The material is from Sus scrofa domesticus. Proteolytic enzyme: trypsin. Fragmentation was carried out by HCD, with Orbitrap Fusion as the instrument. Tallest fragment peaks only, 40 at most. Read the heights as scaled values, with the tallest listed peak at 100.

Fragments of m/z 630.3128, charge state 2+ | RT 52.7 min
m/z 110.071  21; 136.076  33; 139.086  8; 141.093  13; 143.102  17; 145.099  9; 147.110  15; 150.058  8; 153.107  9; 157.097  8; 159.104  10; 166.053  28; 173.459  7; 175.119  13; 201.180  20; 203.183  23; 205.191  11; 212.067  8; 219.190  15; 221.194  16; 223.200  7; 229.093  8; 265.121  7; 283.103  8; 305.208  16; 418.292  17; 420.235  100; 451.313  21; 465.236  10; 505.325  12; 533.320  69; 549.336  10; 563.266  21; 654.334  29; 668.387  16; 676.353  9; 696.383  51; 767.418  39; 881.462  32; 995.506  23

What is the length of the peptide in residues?
Number of residues: 8.

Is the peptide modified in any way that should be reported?
Yes, the peptide is modified: an iTRAQ 8-plex tag on the N-terminus and oxidation on M8.

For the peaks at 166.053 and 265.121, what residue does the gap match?
The observed gap, 99.068, agrees with the residue mass of valine (V), 99.068.

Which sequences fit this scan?
1) (+304.21)-DLYANNVM(+15.99) (99%)

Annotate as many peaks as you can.
b1 420.235, b2 533.320, b3 696.383, b4 767.418, Y immonium 136.076, b5 881.462, y1 166.053, b6 995.506, a3 668.387, a2 505.325, internal NN 229.093, y2 265.121

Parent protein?
Actin, alpha skeletal muscle (ACTA1, P68137), residues 294 to 301 (other genes whose proteins hold it: 1).

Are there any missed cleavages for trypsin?
Count: 0.

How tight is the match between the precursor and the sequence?
The calculated m/z comes out at 630.3158, for an error of -4.8 ppm.

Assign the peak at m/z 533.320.
The peak at m/z 533.320 is assigned to b2, which represents the first 2 residues (DL), charge 1+.